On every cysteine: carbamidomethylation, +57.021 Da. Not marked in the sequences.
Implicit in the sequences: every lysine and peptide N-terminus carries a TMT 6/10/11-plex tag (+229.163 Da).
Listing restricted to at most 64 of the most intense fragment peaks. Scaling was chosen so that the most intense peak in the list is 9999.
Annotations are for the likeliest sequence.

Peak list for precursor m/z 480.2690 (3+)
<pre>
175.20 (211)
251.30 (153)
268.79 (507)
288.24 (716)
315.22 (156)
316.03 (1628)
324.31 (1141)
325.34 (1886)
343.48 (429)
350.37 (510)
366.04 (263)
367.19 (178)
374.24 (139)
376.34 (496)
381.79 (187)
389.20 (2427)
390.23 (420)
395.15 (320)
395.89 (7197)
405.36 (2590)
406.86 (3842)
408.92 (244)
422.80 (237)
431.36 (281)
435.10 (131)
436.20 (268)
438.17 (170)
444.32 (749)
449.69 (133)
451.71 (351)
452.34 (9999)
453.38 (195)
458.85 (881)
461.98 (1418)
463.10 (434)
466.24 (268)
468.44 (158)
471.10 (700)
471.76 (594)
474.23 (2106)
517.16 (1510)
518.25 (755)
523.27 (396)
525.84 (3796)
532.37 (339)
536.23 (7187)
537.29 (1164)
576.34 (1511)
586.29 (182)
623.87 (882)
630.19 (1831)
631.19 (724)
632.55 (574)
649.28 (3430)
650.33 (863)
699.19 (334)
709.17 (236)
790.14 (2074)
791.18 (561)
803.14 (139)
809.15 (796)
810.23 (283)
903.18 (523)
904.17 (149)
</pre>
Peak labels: 175.20 (y1); 288.24 (y2); 389.20 (y3); 536.23 (y4); 649.28 (y5); 325.34 (y5^2+); 405.36 (y6^2+); 461.98 (y7^2+); 517.16 (b3); 630.19 (b4); 790.14 (b5); 395.89 (b5^2+); 452.34 (b6^2+); 525.84 (b7^2+); 576.34 (b8^2+); 623.87 (b9-18^2+); 316.03 (y5-18^2+ or b4^2+); 474.23 (precursor-18^3+); 390.23 (y3 isotope); 537.29 (y4 isotope); 631.19 (b4 isotope); 650.33 (y5 isotope); 791.18 (b5 isotope)
ID: ESALCLFTLR (confident, 99%)
Elemental formula: C61[13C]4H108N15[15N]O18S
Monoisotopic mass: 1437.7853 Da
Mass error: -0.1 ppm
Matched intensity: 75%
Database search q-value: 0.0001
Protein match: Plexin-A1 (Plxna1, P70206)
Organism: Mus musculus
Order not shown by the fragments: E1-A3

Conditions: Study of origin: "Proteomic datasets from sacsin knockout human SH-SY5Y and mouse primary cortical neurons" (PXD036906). Organism of origin: Mus musculus. Protein digestion was performed with trypsin. Fragmented using CID. Fragment tolerance: 0.5 m/z.